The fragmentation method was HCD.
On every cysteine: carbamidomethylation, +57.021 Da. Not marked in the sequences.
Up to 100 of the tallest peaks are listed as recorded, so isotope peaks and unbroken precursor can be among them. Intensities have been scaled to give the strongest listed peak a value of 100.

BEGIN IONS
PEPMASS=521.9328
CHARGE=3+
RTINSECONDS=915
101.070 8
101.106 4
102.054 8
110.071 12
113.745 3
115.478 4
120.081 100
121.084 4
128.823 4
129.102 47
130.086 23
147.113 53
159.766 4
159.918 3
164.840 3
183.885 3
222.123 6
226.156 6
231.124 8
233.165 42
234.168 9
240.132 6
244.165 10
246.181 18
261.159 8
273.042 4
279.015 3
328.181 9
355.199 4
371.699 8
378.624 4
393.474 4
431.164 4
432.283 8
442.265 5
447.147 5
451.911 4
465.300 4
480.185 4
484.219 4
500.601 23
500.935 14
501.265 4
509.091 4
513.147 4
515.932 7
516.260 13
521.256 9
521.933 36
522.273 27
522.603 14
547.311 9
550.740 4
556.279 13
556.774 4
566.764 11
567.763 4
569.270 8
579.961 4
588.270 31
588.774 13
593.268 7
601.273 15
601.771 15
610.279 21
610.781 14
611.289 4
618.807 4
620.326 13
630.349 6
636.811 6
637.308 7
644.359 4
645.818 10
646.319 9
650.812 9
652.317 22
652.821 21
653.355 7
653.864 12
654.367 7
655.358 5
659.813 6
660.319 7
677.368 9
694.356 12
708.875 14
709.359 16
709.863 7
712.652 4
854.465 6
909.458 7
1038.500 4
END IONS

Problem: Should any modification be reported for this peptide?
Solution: Yes, the peptide is modified: oxidation on M8.

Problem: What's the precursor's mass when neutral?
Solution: It is 1562.777 Da, since (m/z − 1.00728) × 3 gives that value.

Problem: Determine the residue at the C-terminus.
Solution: Lysine, K.

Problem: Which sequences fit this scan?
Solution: FLKHESQM[Oxidation]DSVVK, firm, 99%

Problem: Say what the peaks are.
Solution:
  120.081 imm(F)
  147.113 y(1)
  129.102 y(1)-H2O
  233.165 a(2)
  521.933 prec^3
  588.270 y(10)^2
  130.086 y(1)-NH3
  500.601 prec-CH4SO^3
  652.317 y(11)^2
  610.279 b(10)^2
  652.821 y(11)^2 M+1
  246.181 y(2)
  709.359 b(12)^2
  601.273 b(10)-H2O^2
  601.771 b(10)-H2O^2 M+1
  610.781 b(10)^2 M+1
  708.875 y(12)^2
  500.935 prec-CH4SO^3 M+1
  516.260 prec-NH3^3
  588.774 y(10)^2 M+1
  620.326 y(11)-CH4SO^2
  110.071 imm(H)
  694.356 y(6)
  566.764 b(9)^2
  234.168 a(2) M+1
  328.181 b(5)^2
  547.311 y(5)
  650.812 b(11)-H2O^2
  432.283 y(4)
  261.159 b(2)
  102.054 imm(E)
  101.070 imm(Q)
  371.699 b(6)^2
  660.319 b(11)^2 M+1
  709.863 b(12)^2 M+1
  515.932 prec-H2O^3
  659.813 b(11)^2
  630.349 y(6)-CH4SO
  655.358 b(5)
  101.106 imm(K)
  501.265 prec-CH4SO^3 M+2
  121.084 imm(F) M+1
  1038.500 y(9)

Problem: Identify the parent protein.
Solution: Receptor expression-enhancing protein 5 (REEP5, Q00765), residues 145 to 157.

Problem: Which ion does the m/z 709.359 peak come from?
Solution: Peak at m/z 709.359, assigned b(12)^2: the first 12 residues (FLKHESQMDSVV), charge 2+.

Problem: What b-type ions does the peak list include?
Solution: b2, b5, b6, b9, b10, b11 and b12.